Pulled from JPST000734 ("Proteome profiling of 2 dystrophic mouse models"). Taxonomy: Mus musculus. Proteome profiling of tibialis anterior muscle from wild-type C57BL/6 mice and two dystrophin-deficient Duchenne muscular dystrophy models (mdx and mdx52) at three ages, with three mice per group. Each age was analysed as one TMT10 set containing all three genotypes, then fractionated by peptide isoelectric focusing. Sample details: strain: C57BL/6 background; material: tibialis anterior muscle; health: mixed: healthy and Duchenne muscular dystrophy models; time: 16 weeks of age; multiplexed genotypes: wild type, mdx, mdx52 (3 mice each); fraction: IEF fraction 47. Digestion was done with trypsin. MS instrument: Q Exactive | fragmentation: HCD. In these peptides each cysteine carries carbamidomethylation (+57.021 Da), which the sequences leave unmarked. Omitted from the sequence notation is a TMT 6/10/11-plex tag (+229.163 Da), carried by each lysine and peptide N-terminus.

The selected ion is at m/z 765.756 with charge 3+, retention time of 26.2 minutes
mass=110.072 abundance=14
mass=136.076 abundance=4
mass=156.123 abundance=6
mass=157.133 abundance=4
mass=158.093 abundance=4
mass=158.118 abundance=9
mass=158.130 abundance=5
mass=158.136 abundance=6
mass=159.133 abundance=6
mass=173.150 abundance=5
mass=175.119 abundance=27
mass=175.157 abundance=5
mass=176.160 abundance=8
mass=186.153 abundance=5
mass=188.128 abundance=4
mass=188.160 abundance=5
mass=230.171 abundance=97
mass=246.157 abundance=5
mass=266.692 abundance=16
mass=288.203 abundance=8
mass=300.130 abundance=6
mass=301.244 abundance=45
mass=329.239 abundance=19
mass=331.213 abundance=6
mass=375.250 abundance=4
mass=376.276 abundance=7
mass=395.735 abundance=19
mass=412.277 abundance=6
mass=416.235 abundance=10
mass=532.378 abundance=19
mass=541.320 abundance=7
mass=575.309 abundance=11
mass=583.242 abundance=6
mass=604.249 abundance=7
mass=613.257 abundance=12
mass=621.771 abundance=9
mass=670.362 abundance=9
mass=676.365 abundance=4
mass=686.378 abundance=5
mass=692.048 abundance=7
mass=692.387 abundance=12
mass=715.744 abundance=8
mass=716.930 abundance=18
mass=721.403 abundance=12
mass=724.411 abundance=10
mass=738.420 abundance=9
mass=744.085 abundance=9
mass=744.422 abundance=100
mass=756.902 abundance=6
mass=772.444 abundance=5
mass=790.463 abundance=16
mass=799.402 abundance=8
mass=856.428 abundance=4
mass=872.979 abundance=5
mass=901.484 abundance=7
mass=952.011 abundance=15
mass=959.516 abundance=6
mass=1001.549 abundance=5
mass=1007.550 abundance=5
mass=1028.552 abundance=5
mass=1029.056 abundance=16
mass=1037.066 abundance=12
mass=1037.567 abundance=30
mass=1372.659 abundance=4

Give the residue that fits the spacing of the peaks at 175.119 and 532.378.
The spacing of 357.259 matches lysine (K) with a TMT 6/10/11-plex tag, whose residue mass is 357.258.

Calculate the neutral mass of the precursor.
Taking the proton mass 1.00728 off the m/z and then multiplying by 3 gives 2294.246 Da.

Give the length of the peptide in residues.
Residues: 13.

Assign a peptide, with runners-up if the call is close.
1. VM(ox)EEEGLKDEEKR (prob. 0.99)

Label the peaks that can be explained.
y1-NH3	158.093
y1	175.119
whole tag	230.171
y2++	266.692
a1	301.244
b1	329.239
y3++	331.213
y4++	395.735
b2-CH4SO	412.277
y2	532.378
b3-CH4SO	541.320
b4-CH4SO	670.362
y8++	716.930
precursor-CH4SO+++	744.422
y4	790.463
b5-CH4SO	799.402
b6-CH4SO	856.428
y11-H2O++	901.484

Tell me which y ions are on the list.
y1, y2, y3, y4 and y8.

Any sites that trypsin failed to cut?
It contains 2, located after K8 and K12.